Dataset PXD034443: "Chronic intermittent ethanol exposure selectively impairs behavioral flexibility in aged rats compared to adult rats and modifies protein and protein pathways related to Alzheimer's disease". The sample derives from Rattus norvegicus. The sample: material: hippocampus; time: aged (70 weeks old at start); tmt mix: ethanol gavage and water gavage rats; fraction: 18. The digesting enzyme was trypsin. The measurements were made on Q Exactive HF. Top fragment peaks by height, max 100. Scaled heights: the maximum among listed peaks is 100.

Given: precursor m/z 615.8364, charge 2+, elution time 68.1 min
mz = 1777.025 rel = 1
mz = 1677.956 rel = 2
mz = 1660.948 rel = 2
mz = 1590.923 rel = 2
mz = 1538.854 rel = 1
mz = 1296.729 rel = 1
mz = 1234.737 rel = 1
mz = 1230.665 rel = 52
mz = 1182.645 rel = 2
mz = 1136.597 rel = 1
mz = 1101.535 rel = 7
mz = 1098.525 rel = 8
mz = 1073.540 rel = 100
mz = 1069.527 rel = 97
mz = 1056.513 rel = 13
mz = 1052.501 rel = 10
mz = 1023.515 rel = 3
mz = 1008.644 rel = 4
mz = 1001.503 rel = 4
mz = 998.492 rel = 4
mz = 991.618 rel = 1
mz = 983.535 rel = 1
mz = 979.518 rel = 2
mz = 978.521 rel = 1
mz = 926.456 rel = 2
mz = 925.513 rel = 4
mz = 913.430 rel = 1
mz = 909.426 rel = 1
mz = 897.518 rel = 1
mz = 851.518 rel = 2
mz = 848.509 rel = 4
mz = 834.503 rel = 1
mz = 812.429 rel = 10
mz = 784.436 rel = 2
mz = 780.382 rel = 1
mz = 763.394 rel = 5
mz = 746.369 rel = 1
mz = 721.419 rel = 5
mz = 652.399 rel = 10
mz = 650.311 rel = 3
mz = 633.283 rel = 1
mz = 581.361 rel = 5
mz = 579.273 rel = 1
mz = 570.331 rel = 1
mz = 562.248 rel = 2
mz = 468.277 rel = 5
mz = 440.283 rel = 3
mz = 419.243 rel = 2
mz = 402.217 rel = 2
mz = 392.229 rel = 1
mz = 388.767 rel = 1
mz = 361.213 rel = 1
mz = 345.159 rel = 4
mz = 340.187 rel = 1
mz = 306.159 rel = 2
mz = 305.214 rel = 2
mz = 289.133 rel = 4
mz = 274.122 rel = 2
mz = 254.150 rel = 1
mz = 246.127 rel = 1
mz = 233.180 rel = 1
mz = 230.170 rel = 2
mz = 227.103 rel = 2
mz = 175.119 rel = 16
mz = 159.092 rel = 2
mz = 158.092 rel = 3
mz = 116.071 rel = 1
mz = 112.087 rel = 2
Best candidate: [TMTpro]-YLAC[Carbamidomethyl]LMR 0.99
Chemical formula: C48[13C]7H92N12[15N]2O13S2
Intensity explained: 31%
Cleavages seen: 6 of 6
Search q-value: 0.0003
Taxon: Rattus norvegicus
Order not shown by the fragments: none
What each peak is: y1 = 175.119, y2 = 306.159, y3 = 419.243, y4 = 579.273, y5 = 650.311, y6 = 763.394, b1 = 468.277, b2 = 581.361, b3 = 652.399, b4 = 812.429, b5 = 925.513, y1-NH3 = 158.092, y2-NH3 = 289.133, y3-NH3 = 402.217, y4-NH3 = 562.248, y5-NH3 = 633.283, y6-NH3 = 746.369, a1 = 440.283, a4 = 784.436, a5 = 897.518, prec = 1230.665, imm R-NH3 = 112.087, intact tag = 305.214